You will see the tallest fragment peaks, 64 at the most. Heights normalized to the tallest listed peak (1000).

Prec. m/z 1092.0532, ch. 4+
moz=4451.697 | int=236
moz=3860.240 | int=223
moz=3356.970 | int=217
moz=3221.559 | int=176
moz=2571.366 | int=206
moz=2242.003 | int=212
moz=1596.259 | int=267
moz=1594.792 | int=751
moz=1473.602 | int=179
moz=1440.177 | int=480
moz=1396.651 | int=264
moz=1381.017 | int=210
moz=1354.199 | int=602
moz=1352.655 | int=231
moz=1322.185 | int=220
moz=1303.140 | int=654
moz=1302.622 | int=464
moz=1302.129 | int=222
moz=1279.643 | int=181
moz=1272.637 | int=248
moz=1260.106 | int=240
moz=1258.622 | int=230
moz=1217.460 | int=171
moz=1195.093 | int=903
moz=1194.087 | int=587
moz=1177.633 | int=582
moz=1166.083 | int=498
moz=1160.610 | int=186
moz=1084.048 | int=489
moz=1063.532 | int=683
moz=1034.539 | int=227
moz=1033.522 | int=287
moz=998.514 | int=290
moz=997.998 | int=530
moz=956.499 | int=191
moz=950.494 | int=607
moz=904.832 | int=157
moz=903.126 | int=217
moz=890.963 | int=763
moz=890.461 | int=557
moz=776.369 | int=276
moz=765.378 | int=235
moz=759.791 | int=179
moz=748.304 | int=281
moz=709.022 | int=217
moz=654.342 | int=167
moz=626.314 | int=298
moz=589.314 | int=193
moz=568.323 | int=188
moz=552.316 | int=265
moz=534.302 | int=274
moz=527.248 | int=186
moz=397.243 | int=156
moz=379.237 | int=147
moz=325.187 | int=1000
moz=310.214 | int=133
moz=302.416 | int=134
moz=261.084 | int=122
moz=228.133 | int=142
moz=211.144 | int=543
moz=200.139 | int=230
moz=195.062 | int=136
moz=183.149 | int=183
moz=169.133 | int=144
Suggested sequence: QVPVQPEATQVPLVSSTSEGYTASQPLYQPSHATEQRPQK selected as M+1
Estimated confidence: 0.90
Modifications: none; Elemental formula: C190H299N53O65; Bond coverage: 13 of 39; Species: Homo sapiens; Measured neutral mass: 4364.184 Da (M+1 peak)
Ion assignments: a2 (200.139), b2 (228.133), int(VPL) (310.214), b3 (325.187), int(PLVS) (397.243), int(PEATQ) (527.248), b5-18 (534.302), b5 (552.316), int(PEATQV) (626.314), y15(2+) (890.461), y15(2+) M+1 (890.963), b9 (950.494), y17(2+) (997.998), y18(2+) (1033.522), y19(2+) (1084.048), b11-17 (1160.610), b11 (1177.633), y21(2+) (1194.087), y22(2+) (1258.622), y23(2+) (1302.129), y23(2+) M+1 (1302.622), y24(2+) (1352.655)

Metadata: The sample was obtained from Homo sapiens. Fragmentation method: HCD.